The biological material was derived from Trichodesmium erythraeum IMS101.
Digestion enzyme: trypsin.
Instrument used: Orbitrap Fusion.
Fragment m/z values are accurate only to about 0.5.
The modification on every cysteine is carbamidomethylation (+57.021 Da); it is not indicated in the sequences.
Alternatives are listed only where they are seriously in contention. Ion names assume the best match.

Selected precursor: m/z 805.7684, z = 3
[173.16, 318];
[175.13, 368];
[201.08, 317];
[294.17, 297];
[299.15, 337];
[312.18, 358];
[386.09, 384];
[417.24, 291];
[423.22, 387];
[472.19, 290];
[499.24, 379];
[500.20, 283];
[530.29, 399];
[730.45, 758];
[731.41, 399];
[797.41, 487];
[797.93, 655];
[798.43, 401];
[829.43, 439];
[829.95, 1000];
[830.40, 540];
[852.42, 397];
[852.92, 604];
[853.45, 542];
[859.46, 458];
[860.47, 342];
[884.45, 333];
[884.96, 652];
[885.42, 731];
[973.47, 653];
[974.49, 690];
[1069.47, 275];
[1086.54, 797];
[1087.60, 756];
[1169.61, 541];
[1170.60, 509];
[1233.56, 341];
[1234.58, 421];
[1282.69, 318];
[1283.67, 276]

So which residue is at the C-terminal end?
R, arginine.

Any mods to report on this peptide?
Yes. Modification list: oxidation on M12.

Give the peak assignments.
829.95 y14++
1086.54 y9
730.45 y6
973.47 y8
859.46 y7
731.41 y6 13C
530.29 y4
175.13 y1
1233.56 y10
173.16 a2
201.08 b2
417.24 y3
1069.47 b10

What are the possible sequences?
LSDNSIQPTLLM[Oxidation]LNESIINKR
Posterior probability: 0.99

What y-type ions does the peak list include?
y1, y3, y4, y6, y7, y8, y9, y10 and y14.

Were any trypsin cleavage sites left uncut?
1 (after K20).

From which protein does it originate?
DRTGG (Tery_2747, Q110Z4), residues 67 to 87.